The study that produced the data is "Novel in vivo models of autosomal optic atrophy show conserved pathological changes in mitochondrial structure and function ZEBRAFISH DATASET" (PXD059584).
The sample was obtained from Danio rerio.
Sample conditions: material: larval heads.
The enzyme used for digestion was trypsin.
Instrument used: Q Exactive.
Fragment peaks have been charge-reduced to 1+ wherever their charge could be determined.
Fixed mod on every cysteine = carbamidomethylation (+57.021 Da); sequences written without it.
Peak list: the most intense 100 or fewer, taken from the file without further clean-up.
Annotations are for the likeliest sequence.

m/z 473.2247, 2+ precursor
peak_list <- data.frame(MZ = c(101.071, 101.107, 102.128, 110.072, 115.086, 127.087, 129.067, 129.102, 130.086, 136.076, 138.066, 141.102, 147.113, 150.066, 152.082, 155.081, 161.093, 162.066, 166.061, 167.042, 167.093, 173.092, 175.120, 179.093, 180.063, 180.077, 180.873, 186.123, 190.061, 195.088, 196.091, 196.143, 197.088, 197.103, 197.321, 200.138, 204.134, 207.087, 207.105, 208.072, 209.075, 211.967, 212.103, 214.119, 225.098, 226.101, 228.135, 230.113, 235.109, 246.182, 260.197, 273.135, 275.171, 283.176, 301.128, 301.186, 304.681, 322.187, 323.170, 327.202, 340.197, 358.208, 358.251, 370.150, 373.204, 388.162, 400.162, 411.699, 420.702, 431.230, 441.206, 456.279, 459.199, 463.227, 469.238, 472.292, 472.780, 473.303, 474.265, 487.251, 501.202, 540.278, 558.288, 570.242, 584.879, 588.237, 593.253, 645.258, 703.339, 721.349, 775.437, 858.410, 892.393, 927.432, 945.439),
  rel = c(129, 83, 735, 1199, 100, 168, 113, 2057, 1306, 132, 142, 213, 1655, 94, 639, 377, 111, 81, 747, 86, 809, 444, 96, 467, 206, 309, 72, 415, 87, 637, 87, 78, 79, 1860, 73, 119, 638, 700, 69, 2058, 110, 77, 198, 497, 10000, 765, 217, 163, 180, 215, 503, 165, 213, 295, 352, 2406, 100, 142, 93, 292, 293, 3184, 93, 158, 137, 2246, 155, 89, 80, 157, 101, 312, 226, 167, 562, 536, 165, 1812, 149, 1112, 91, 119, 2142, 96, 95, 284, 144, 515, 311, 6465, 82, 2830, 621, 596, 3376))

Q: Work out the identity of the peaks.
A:
147.113	y(1) +K
204.134	y(2) +G
301.186	y(3) +P
358.208	y(4) +G
487.251	y(5) +E
558.288	y(6) +A
721.349	y(7) +Y
858.410	y(8) +H
225.098	b(2) +SH
388.162	b(3) +Y
459.199	b(4) +A
588.237	b(5) +E
645.258	b(6) +G
129.102	y(1)-H2O
130.086	y(1)-NH3
186.123	y(2)-H2O
283.176	y(3)-H2O
340.197	y(4)-H2O
469.238	y(5)-H2O
540.278	y(6)-H2O
703.339	y(7)-H2O
420.702	y(8)-H2O^2+
207.087	b(2)-H2O
370.150	b(3)-H2O
197.103	a(2)
945.439	precursor
127.087	int(GP-CO)
155.081	int(GP)
212.103	int(GPG)
235.109	int(YA)
273.135	int(HY-CO)
301.128	int(HY)
101.107	K immonium
110.072	H immonium
136.076	Y immonium
226.101	b(2) M+1

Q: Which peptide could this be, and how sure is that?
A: SHYAEGPGK, probability 99%

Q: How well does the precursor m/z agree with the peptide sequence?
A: The m/z should be 473.2249 in theory, so the error is -0.4 ppm.

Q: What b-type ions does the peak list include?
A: b2, b3, b4, b5 and b6.